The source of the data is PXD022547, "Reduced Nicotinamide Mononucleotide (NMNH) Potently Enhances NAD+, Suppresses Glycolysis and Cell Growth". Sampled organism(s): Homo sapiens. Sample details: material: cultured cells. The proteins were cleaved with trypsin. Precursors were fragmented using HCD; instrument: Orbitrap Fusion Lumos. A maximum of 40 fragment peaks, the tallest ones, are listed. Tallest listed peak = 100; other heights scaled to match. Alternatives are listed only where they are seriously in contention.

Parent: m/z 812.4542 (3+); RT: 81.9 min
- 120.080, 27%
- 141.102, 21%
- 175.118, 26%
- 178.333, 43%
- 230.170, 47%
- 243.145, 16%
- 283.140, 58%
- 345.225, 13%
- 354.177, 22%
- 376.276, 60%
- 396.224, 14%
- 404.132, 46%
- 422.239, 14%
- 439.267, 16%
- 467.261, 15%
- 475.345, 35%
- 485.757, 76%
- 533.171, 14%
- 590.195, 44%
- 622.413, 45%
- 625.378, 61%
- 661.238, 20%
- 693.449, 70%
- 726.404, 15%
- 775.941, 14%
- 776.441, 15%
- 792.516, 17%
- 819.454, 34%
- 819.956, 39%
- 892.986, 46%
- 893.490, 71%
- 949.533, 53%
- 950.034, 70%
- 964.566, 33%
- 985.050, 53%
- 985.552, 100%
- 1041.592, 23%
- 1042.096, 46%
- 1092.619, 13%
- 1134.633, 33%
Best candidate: APGQLALFSVSDK(+229.16)TGLVEFAR (near certain)
Mods: a TMT 6/10/11-plex tag on K13
Molecular formula: C108[13C]4H180N27[15N]O32
Theoretical neutral mass: 2434.3423 Da
Mass error: -0.6 ppm
Bonds covered: 10 of 20
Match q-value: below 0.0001
Taxon: Homo sapiens
Order taken from the database: A1-Q4, S11-D12, K13-T14, G15-A20
Ions assigned:
- y1, 175.12
- y7 2+, 396.22
- y9 2+, 625.38
- y11 2+, 726.40
- y12 2+, 775.94
- y13 2+, 819.45
- y14 2+, 892.99
- y15 2+, 949.53
- y16 2+, 985.05
- y17 2+, 1041.59
- b4, 354.18
- b5, 467.26
- a2, 141.10
- a5, 439.27
- int. PGQ, 283.14
- F immonium, 120.08
- intact tag, 230.17
- y12 2+ M+1, 776.44
- y13 2+ M+1, 819.96
- y14 2+ M+1, 893.49
- y15 2+ M+1, 950.03
- y16 2+ M+1, 985.55
- y17 2+ M+1, 1042.10